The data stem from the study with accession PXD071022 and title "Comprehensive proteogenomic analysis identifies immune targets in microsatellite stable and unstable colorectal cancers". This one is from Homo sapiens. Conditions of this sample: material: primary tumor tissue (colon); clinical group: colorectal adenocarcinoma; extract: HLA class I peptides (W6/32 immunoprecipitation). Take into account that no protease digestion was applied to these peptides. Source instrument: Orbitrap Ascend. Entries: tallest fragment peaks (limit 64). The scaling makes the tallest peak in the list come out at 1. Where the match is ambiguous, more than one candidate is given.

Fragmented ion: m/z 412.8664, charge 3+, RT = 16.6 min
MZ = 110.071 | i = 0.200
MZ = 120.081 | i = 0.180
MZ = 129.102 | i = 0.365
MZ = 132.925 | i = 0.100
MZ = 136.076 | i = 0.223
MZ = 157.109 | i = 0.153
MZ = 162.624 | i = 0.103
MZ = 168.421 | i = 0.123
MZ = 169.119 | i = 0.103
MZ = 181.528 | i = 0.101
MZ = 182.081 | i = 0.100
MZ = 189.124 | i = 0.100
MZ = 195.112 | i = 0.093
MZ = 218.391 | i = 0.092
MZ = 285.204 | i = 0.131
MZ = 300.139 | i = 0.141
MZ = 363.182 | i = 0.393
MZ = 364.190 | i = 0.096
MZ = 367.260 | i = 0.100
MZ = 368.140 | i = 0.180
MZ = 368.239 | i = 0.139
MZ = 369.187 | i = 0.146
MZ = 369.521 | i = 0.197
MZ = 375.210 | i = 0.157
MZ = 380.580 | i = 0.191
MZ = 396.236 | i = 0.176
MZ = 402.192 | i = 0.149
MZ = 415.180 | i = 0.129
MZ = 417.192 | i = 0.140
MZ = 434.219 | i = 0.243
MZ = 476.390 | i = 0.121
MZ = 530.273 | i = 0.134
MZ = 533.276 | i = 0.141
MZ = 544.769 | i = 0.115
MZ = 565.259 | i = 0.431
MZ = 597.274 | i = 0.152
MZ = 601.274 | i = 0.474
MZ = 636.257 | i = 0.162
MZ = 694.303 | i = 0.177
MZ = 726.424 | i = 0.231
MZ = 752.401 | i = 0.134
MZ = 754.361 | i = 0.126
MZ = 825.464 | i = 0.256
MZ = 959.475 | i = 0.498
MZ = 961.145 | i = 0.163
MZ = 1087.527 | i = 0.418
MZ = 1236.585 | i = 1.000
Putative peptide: RKEEEMRQM (confident)
Elemental formula: C48H85N17O17S2; Monoisotopic mass: 1235.5751 Da; Error: +1.9 ppm; Explained intensity: 35%; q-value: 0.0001; Taxon: Homo sapiens
Peaks accounted for: 285.20 b(2), 396.24 b(3)-H2O, 402.19 b(6)^2, 417.19 y(3)-NH3, 434.22 y(3), 565.26 y(4), 694.30 y(5), 959.48 b(7), 1087.53 b(8), 1236.59 precursor